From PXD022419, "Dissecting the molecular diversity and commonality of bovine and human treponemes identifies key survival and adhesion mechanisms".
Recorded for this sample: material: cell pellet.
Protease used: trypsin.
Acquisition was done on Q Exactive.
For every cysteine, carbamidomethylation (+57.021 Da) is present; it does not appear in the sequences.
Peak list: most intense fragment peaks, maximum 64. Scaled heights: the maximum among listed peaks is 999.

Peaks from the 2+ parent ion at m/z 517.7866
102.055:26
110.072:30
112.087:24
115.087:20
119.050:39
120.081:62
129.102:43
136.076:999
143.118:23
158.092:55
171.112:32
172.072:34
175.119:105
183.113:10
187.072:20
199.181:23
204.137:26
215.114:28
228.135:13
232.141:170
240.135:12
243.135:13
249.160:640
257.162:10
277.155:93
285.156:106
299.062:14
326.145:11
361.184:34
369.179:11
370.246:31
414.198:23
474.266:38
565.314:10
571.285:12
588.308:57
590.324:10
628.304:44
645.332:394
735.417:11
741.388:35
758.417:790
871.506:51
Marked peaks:
m/z 175.119: y1
m/z 232.141: y2
m/z 361.184: y3
m/z 474.266: y4
m/z 588.308: y5
m/z 645.332: y6
m/z 758.417: y7
m/z 871.506: y8
m/z 277.155: b2
m/z 158.092: y1-NH3
m/z 215.114: y2-NH3
m/z 571.285: y5-NH3
m/z 628.304: y6-NH3
m/z 741.388: y7-NH3
m/z 249.160: a2
m/z 143.118: internal LG-CO
m/z 171.112: internal LG
m/z 172.072: internal GN
m/z 187.072: internal EG
m/z 228.135: internal NL
m/z 243.135: internal LE
m/z 285.156: internal LGN
m/z 414.198: internal GNLE
m/z 102.055: immonium E
m/z 112.087: immonium R-NH3
m/z 136.076: immonium Y
Top hit: YILGNLEGR
Certainty: 0.98
Chemical formula: C46H75N13O14; Error: +2.9 ppm; Share of listed intensity explained: 91%; Backbone bonds with an ion: 8 of 8; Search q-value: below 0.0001